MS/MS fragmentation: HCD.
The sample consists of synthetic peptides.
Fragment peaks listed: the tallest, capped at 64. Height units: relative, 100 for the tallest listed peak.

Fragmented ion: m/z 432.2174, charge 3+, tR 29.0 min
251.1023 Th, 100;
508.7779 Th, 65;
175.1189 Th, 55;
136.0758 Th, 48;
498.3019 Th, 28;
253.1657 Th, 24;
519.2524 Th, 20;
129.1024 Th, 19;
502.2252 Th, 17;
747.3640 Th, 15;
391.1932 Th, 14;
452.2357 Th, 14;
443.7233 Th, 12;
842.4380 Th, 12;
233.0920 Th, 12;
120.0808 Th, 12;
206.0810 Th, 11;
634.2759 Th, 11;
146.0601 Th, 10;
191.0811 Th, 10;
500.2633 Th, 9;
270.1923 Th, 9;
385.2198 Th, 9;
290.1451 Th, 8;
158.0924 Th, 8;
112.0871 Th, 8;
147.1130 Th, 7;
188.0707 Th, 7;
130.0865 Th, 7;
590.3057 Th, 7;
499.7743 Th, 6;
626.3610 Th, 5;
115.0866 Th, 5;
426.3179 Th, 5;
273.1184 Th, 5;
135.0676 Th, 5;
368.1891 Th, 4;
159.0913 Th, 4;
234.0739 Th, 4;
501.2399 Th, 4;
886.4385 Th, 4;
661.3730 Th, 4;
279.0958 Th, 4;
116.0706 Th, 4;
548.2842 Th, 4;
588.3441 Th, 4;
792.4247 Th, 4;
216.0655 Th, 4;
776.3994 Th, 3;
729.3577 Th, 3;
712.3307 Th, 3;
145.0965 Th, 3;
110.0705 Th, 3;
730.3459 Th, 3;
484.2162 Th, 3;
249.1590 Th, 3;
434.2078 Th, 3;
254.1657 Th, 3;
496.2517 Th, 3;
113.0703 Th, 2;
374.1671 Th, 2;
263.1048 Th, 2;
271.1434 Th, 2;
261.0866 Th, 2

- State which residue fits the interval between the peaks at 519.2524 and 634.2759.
  Observed difference: 115.0235. Matching residue: aspartate (D). Residue mass: 115.0269.

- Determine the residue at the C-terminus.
  Arginine (R)

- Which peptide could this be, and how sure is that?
  DYLRLDQTDR
ID confidence: firm, 99%

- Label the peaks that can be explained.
  175.1189 [y_1] | 290.1451 [y_2] | 391.1932 [y_3] | 519.2524 [y_4] | 634.2759 [y_5] | 747.3640 [y_6] | 452.2357 [y_7^2+] | 508.7779 [y_8^2+] | 590.3057 [y_9^2+] | 279.0958 [b_2] | 548.2842 [b_4] | 661.3730 [b_5] | 776.3994 [b_6] | 158.0924 [y_1-NH3] | 273.1184 [y_2-NH3] | 501.2399 [y_4-H2O] | 502.2252 [y_4-NH3] | 729.3577 [y_6-H2O] | 730.3459 [y_6-NH3] | 499.7743 [y_8-H2O^2+] | 500.2633 [y_8-NH3^2+] | 261.0866 [b_2-H2O] | 374.1671 [b_3-H2O] | 886.4385 [b_7-H2O] | 443.7233 [b_7-H2O^2+] | 251.1023 [a_2] | 270.1923 [int(LR)] | 385.2198 [int(RLD)] | 498.3019 [int(LRLD)] | 112.0871 [imm(R-NH3)] | 136.0758 [imm(Y)]